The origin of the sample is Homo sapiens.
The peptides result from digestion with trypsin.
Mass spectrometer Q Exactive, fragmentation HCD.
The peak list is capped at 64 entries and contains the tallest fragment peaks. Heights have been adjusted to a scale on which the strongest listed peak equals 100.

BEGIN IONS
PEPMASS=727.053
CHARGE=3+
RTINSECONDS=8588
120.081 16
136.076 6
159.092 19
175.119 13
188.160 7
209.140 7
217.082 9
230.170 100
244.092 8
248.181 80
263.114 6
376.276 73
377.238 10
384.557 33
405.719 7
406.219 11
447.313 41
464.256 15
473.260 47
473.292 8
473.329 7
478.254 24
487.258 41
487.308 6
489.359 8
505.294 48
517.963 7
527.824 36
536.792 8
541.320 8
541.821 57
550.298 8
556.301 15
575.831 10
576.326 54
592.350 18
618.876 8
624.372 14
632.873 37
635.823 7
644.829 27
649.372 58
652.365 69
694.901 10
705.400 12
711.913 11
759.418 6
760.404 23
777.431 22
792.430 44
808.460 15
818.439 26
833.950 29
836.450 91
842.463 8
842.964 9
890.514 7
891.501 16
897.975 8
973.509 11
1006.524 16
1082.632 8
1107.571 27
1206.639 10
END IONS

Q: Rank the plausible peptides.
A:
1) [TMT6plex]-FQFPSHVTDVSEEAK[TMT6plex] | high, 99%

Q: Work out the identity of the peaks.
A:
120.081 F immonium
217.082 int(TD)
230.170 cleaved tag
376.276 y1
377.238 b1
447.313 y2
478.254 b6-18^2
487.258 b6^2
505.294 b2
536.792 b7^2
624.372 a3
635.823 b9-18^2
644.829 b9^2
652.365 b3
705.400 y4
792.430 y5
808.460 a5
818.439 b5-18
836.450 b5
891.501 y6
973.509 b6
1006.524 y7
1107.571 y8
1206.639 y9